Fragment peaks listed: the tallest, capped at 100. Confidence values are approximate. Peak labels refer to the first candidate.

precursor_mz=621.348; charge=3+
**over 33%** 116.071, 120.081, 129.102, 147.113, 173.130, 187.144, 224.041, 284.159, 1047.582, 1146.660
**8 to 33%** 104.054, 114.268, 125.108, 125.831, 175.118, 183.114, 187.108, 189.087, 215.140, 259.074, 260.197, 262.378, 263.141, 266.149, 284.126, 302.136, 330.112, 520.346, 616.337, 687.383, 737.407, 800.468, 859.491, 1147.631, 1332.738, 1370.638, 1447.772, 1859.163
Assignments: 1047.582 (y9) | 129.102 (y1-H2O) | 187.144 (y3^2) | 120.081 (imm. F) | 284.159 (b3-H2O) | 173.130 (a2) | 147.113 (y1) | 1146.660 (y10) | 302.136 (internal DSV) | 1447.772 (y13) | 183.114 (b2-H2O) | 260.197 (y2) | 284.126 (internal DSV-H2O) | 189.087 (internal ST) | 215.140 (internal TL) | 859.491 (y7) | 187.108 (internal SV) | 1332.738 (y12) | 520.346 (y4)
Assignment: LSTLDSVVSTTTHFILK
Estimated confidence: very high, 99%
Modifications: none
Chemical formula: C84H140N20O27
Theoretical neutral mass: 1861.0197 Da
Share of listed intensity explained: 63%
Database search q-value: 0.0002
Organism: Bacillus subtilis
Measured neutral mass: 1861.022 Da
Order not fixed by the main ion series: L1-L4, S6-V7, S9-T10, T11-H13

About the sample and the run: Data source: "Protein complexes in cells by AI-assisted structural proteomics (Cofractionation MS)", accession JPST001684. This one is from Bacillus subtilis subsp. subtilis str. 168. Conditions of this sample: strain: 168. Protease for the digest: trypsin. The peptides were measured on Q Exactive.